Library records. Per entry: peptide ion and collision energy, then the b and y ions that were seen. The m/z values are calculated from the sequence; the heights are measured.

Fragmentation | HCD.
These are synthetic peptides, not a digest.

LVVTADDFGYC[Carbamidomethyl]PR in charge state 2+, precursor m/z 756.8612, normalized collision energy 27
1399.63 -> I=1 "y12"
1300.56 -> I=46 "y11"
1201.49 -> I=77 "y10"
1100.45 -> I=50 "y9"
1029.41 -> I=52 "y8"
918.46 -> I=1 "b9"
914.38 -> I=23 "y7"
861.44 -> I=2 "b8"
799.36 -> I=29 "y6"
714.37 -> I=3 "b7"
700.32 -> I=1 "y12 2+"
652.29 -> I=39 "y5"
650.78 -> I=13 "y11 2+"
601.25 -> I=7 "y10 2+"
599.34 -> I=2 "b6"
595.27 -> I=11 "y4"
550.73 -> I=2 "y9 2+"
484.31 -> I=4 "b5"
432.20 -> I=23 "y3"
413.28 -> I=10 "b4"
312.23 -> I=20 "b3"
272.17 -> I=17 "y2"
213.16 -> I=100 "b2"
175.12 -> I=2 "y1"

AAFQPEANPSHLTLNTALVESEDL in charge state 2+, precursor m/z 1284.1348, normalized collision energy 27
1976.02 -> I=59 "b19"
1876.96 -> I=58 "b18"
1763.87 -> I=53 "b17"
1738.89 -> I=33 "y16"
1692.83 -> I=18 "b16"
1591.79 -> I=39 "b15"
1477.74 -> I=52 "b14"
1364.66 -> I=38 "b13"
1263.61 -> I=24 "b12"
1218.59 -> I=23 "b23 2+"
1150.53 -> I=21 "b11"
1075.53 -> I=68 "y20 2+"
1053.04 -> I=22 "b20 2+"
988.52 -> I=41 "b19 2+"
976.48 -> I=13 "y9"
938.98 -> I=100 "b18 2+"
882.44 -> I=70 "b17 2+"
875.44 -> I=23 "y8"
846.92 -> I=66 "b16 2+"
829.38 -> I=40 "b8"
804.40 -> I=50 "y7"
796.40 -> I=18 "b15 2+"
715.34 -> I=17 "b7"
691.31 -> I=74 "y6"
644.30 -> I=13 "b6"
592.25 -> I=87 "y5"
463.20 -> I=47 "y4"
418.21 -> I=76 "b4"
376.17 -> I=18 "y3"
290.15 -> I=47 "b3"
247.13 -> I=52 "y2"

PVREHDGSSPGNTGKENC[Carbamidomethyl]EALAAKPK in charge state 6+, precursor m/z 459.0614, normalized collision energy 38
965.44 -> I=5 "b9"
878.41 -> I=3 "b8"
827.50 -> I=2 "y8"
791.38 -> I=5 "b7"
734.36 -> I=11 "b6"
708.37 -> I=2 "y13 2+"
698.46 -> I=10 "y7"
696.32 -> I=1 "b14 2+"
627.42 -> I=19 "y6"
619.33 -> I=14 "b5"
617.28 -> I=3 "b12 2+"
560.26 -> I=8 "b11 2+"
531.75 -> I=1 "b10 2+"
514.33 -> I=56 "y5"
483.23 -> I=42 "b9 2+"
482.27 -> I=7 "b4"
443.30 -> I=27 "y4"
439.71 -> I=46 "b8 2+"
396.19 -> I=68 "b7 2+"
372.26 -> I=18 "y3"
367.68 -> I=49 "b6 2+"
353.23 -> I=6 "b3"
349.73 -> I=1 "y7 2+"
314.21 -> I=5 "y6 2+"
310.17 -> I=22 "b5 2+"
264.46 -> I=2 "b7 3+"
257.67 -> I=6 "y5 2+"
245.46 -> I=1 "b6 3+"
244.17 -> I=100 "y2"
241.64 -> I=1 "b4 2+"
222.15 -> I=1 "y4 2+"
207.12 -> I=1 "b5 3+"
197.13 -> I=4 "b2"
147.11 -> I=14 "y1"

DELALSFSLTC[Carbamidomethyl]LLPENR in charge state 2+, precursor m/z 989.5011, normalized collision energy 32
1620.84 -> I=5 "y14"
1549.80 -> I=12 "y13"
1436.72 -> I=41 "y12"
1350.66 -> I=5 "b12"
1349.69 -> I=22 "y11"
1202.62 -> I=32 "y10"
1115.59 -> I=13 "y9"
1077.55 -> I=5 "b10"
1002.50 -> I=24 "y8"
976.50 -> I=1 "b9"
901.46 -> I=15 "y7"
863.41 -> I=3 "b8"
776.38 -> I=1 "b7"
741.43 -> I=7 "y6"
628.34 -> I=15 "y5"
542.28 -> I=5 "b5"
515.26 -> I=100 "y4"
429.20 -> I=24 "b4"
358.16 -> I=34 "b3"
289.16 -> I=15 "y2"
245.08 -> I=23 "b2"
175.12 -> I=6 "y1"

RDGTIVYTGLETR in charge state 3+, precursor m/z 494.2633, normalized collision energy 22
963.49 -> I=6 "b9"
938.49 -> I=3 "y8"
906.47 -> I=1 "b8"
839.43 -> I=41 "y7"
805.42 -> I=32 "b7"
676.36 -> I=62 "y6"
642.36 -> I=100 "b6"
603.31 -> I=1 "b11 2+"
575.31 -> I=88 "y5"
543.29 -> I=73 "b5"
518.29 -> I=18 "y4"
482.25 -> I=5 "b9 2+"
469.75 -> I=1 "y8 2+"
453.74 -> I=18 "b8 2+"
430.20 -> I=9 "b4"
420.22 -> I=22 "y7 2+"
405.21 -> I=19 "y3"
403.21 -> I=17 "b7 2+"
338.68 -> I=20 "y6 2+"
321.68 -> I=14 "b6 2+"
288.16 -> I=1 "y5 2+"
276.17 -> I=10 "y2"
272.15 -> I=2 "b5 2+"
175.12 -> I=5 "y1"

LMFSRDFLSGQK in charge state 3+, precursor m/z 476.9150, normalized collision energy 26
1037.54 -> I=1 "y9"
1010.51 -> I=1 "b8"
897.43 -> I=2 "b7"
794.40 -> I=1 "y7"
750.36 -> I=1 "b6"
679.38 -> I=1 "y6"
658.33 -> I=42 "y11 2+"
635.33 -> I=1 "b5"
592.81 -> I=100 "y10 2+"
577.79 -> I=1 "b10 2+"
532.31 -> I=1 "y5"
519.27 -> I=7 "y9 2+"
475.76 -> I=1 "y8 2+"
419.22 -> I=5 "y4"
392.20 -> I=1 "b3"
332.19 -> I=2 "y3"
275.17 -> I=1 "y2"
266.66 -> I=1 "y5 2+"
245.13 -> I=5 "b2"
210.12 -> I=1 "y4 2+"
147.11 -> I=2 "y1"

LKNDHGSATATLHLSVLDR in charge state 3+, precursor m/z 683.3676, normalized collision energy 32
1209.62 -> I=44 "b12"
1096.54 -> I=35 "b11"
1053.61 -> I=19 "y9"
903.96 -> I=36 "y17 2+"
839.47 -> I=65 "y7"
789.42 -> I=56 "y15 2+"
752.37 -> I=18 "b7"
720.89 -> I=39 "y14 2+"
702.41 -> I=100 "y6"
673.84 -> I=48 "b13 2+"
589.33 -> I=99 "y5"
420.24 -> I=50 "y7 2+"
175.12 -> I=91 "y1"

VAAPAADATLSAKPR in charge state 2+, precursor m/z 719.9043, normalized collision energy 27
1197.66 -> I=17 "y12"
1100.61 -> I=6 "y11"
1029.57 -> I=5 "y10"
958.53 -> I=6 "y9"
843.50 -> I=4 "y8"
772.47 -> I=5 "y7"
671.42 -> I=4 "y6"
670.37 -> I=6 "y14 2+"
634.85 -> I=38 "y13 2+"
599.33 -> I=100 "y12 2+"
558.34 -> I=4 "y5"
481.28 -> I=3 "b6"
471.30 -> I=2 "y4"
400.27 -> I=3 "y3"
272.17 -> I=5 "y2"
242.15 -> I=6 "b3"
171.11 -> I=10 "b2"

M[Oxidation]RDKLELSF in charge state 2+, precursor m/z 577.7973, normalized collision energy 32
989.51 -> I=6 "b8"
902.48 -> I=34 "b7"
789.39 -> I=76 "b6"
660.35 -> I=36 "b5"
547.27 -> I=17 "b4"
495.26 -> I=44 "b8 2+"
451.74 -> I=60 "b7 2+"
419.17 -> I=14 "b3"
395.20 -> I=43 "b6 2+"
366.20 -> I=7 "y3"
330.68 -> I=12 "b5 2+"
304.14 -> I=2 "b2"
253.12 -> I=100 "y2"
166.09 -> I=59 "y1"

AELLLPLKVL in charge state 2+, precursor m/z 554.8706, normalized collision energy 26
1037.70 -> I=1 "y9"
977.64 -> I=14 "b9"
908.65 -> I=14 "y8"
878.57 -> I=5 "b8"
795.57 -> I=21 "y7"
750.48 -> I=3 "b7"
682.49 -> I=48 "y6"
637.39 -> I=2 "b6"
569.40 -> I=100 "y5"
540.34 -> I=19 "b5"
489.32 -> I=1 "b9 2+"
472.35 -> I=2 "y4"
454.83 -> I=3 "y8 2+"
439.79 -> I=2 "b8 2+"
427.26 -> I=42 "b4"
359.27 -> I=9 "y3"
341.75 -> I=3 "y6 2+"
314.17 -> I=56 "b3"
285.20 -> I=1 "y5 2+"
231.17 -> I=7 "y2"
201.09 -> I=36 "b2"
132.10 -> I=9 "y1"